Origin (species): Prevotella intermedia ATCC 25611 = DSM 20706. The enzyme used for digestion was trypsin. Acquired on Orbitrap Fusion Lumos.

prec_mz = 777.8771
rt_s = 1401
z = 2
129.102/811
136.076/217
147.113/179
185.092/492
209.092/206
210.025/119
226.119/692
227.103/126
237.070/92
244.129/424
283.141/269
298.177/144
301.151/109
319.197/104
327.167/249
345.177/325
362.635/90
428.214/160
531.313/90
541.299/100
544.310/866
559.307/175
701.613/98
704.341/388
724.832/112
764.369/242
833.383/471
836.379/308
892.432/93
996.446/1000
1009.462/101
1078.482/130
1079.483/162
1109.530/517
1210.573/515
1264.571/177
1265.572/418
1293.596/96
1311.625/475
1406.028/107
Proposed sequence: DKTTLYEC(+57.02)PQTAK [0.99]
Molecular formula: C66H107N17O24S; Monoisotopic mass: 1553.7396 Da; Intensity explained: 72%; Bonds covered: 9 of 12
Marked peaks: 996.446 [y8] | 544.310 [y5] | 129.102 [y1-18] | 226.119 [b2-18] | 1109.530 [y9] | 1210.573 [y10] | 1311.625 [y11] | 833.383 [y7] | 244.129 [b2] | 704.341 [y6] | 345.177 [b3] | 283.141 [int(QTA-18)] | 327.167 [b3-18] | 136.076 [imm. Y] | 147.113 [y1] | 559.307 [b5] | 428.214 [b4-18] | 227.103 [b2-17] | 301.151 [int(QTA)] | 319.197 [y3] | 541.299 [b5-18] | 531.313 [a5]